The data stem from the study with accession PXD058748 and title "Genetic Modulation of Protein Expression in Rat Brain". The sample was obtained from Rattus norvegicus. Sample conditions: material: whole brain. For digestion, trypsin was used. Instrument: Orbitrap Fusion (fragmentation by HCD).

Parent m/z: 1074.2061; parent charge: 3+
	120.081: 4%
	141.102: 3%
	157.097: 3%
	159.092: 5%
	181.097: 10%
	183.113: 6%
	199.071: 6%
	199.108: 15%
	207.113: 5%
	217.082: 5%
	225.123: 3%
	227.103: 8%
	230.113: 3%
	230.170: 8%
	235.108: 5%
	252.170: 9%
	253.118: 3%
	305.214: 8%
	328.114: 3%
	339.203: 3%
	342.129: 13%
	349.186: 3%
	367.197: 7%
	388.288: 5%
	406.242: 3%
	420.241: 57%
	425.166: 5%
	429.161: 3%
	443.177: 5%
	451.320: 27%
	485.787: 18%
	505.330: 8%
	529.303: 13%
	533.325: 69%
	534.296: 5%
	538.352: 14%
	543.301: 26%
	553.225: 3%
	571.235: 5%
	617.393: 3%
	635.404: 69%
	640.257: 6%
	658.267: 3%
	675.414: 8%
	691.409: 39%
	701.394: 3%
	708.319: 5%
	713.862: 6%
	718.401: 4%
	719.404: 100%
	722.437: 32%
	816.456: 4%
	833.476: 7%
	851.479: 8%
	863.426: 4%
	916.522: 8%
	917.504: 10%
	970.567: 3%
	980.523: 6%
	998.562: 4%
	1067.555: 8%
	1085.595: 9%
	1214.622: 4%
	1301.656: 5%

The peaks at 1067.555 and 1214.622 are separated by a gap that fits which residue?
gap=147.067; residue=phenylalanine (F); residue mass=147.068

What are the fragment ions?
| m/z | ion |
|---|---|
| 451.320 | y1 |
| 538.352 | y2 |
| 635.404 | y3 |
| 722.437 | y4 |
| 851.479 | y5 |
| 980.523 | y6 |
| 1067.555 | y7 |
| 1214.622 | y8 |
| 1301.656 | y9 |
| 420.241 | b1 |
| 533.325 | b2 |
| 719.404 | b3 |
| 816.456 | b4 |
| 617.393 | y3-H2O |
| 833.476 | y5-H2O |
| 701.394 | b3-H2O |
| 998.562 | b6-CH4SO |
| 1085.595 | b7-CH4SO |
| 505.330 | a2 |
| 691.409 | a3 |
| 199.071 | int DT-H2O |
| 199.108 | int PE-CO |
| 207.113 | int SF-CO |
| 217.082 | int DT |
| 227.103 | int PE |
| 230.113 | int TQ |
| 235.108 | int SF |
| 342.129 | int PED |
| 429.161 | int SPED |
| 443.177 | int PEDT |
| 571.235 | int PEDTQ |
| 658.267 | int PEDTQS |
| 120.081 | immonium F |
| 159.092 | immonium W |
| 305.214 | whole tag |

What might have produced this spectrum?
[TMTpro]-DLWPM[Oxidation]VSPEDTQSLSFSEESPSK[TMTpro]
Probability: 0.90

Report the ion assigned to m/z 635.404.
What appears at m/z 635.404 is y3, namely the last 3 residues (PSK), charge 1+.

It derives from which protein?
Microtubule-associated protein 1A (Map1a, P34926), residues 1172 to 1194; number of other genes with the same peptide: 2.

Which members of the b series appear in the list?
b1, b2, b3 and b4.

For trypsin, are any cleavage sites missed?
No.